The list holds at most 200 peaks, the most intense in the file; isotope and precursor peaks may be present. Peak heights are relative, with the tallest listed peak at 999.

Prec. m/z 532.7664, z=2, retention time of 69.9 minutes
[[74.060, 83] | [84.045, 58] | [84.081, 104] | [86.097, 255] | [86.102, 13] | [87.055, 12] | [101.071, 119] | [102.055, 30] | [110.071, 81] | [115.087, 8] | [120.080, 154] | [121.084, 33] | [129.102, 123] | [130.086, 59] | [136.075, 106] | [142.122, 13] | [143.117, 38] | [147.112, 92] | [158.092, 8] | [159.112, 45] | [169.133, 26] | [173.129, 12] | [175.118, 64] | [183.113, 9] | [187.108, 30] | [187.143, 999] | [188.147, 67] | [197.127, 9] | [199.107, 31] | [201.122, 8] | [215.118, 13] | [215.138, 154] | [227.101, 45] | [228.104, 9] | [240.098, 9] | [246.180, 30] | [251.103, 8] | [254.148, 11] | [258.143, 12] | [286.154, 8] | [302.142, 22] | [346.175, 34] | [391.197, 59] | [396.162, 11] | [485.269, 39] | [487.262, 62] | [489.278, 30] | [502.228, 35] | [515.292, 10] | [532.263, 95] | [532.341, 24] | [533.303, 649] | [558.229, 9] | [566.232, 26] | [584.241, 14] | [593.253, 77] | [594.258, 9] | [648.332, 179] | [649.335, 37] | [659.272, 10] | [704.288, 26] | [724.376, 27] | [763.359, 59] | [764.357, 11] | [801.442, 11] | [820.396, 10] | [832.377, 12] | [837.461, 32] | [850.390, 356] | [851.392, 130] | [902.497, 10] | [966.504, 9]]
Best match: TISDLQMEK
Confidence in the match: 95%
Modifications: none
Precursor mass error: -3.5 ppm
Explained intensity: 59%
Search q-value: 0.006
Protein: DNA repair protein RAD50 (RAD50, P12753)
Observed mass: 1063.518 Da
Peaks accounted for: a1 at 74.06, imm E-H2O at 84.05, imm K-NH3 at 84.08, imm L/I at 86.10, imm Q at 101.07, imm E at 102.06, y1-H2O at 129.10, y1-NH3 at 130.09, y1 at 147.11, int. IS-CO at 173.13, int. IS-H2O at 183.11, a2 at 187.14, a2 isotope at 188.15, b2-H2O at 197.13, int. IS at 201.12, b2 at 215.14, y2-H2O at 258.14, int. LQME at 502.23, y5 at 648.33, y5 isotope at 649.34, y6 at 763.36, y6 isotope at 764.36, y7-H2O at 832.38, y7 at 850.39, y7 isotope at 851.39

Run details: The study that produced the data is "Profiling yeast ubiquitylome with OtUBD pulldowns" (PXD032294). The biological source of the sample is Saccharomyces cerevisiae. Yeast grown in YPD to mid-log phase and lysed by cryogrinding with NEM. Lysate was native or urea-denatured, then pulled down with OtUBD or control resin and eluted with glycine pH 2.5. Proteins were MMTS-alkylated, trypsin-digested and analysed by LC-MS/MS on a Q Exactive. Sample conditions: material: whole cell lysate, affinity pulldown eluate; medium: YPD; time: mid-exponential phase. Protease for the digest: trypsin. The mass spectrometer used for acquisition was Q Exactive.